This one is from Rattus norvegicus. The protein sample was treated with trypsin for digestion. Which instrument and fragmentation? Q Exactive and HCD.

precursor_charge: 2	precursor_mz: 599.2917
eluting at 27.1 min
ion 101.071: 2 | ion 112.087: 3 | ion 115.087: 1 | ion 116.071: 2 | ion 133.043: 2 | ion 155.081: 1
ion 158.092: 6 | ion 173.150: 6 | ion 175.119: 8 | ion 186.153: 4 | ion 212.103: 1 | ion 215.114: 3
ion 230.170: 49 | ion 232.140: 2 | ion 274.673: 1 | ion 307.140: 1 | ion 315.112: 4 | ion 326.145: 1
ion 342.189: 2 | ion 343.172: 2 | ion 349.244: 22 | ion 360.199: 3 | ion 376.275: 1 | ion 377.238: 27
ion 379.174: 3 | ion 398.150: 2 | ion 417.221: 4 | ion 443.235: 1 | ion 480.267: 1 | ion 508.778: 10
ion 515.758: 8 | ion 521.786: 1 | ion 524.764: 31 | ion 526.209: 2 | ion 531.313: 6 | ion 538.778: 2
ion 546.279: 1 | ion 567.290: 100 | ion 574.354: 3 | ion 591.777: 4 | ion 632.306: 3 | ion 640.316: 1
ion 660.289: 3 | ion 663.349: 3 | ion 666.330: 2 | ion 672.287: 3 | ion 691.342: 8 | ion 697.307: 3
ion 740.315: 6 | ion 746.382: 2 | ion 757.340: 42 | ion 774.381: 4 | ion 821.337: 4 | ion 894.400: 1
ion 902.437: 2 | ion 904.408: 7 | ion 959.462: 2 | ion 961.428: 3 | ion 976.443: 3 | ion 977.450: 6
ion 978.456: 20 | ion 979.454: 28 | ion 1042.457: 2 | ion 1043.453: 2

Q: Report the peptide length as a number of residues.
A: 8 amino acid residues.

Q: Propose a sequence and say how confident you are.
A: (+229.16)-FPGC(+57.02)M(+15.99)QGR (prob. 0.99)

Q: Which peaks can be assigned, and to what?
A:
175.12,y1 +R
232.14,y2 +G
360.20,y3 +Q
821.34,y7
377.24,b1 +(+229.16)-F
531.31,b3 +PG
691.34,b4 +C(+57.02)
158.09,y1-NH3
215.11,y2-NH3
342.19,y3-H2O
343.17,y3-NH3
443.24,y4-CH4SO
660.29,y6-CH4SO
757.34,y7-CH4SO
774.38,b5-CH4SO
902.44,b6-CH4SO
959.46,b7-CH4SO
349.24,a1
663.35,a4
567.29,precursor-CH4SO 2+
101.07,imm Q
112.09,imm R-NH3
133.04,imm C(cam)
230.17,cleaved tag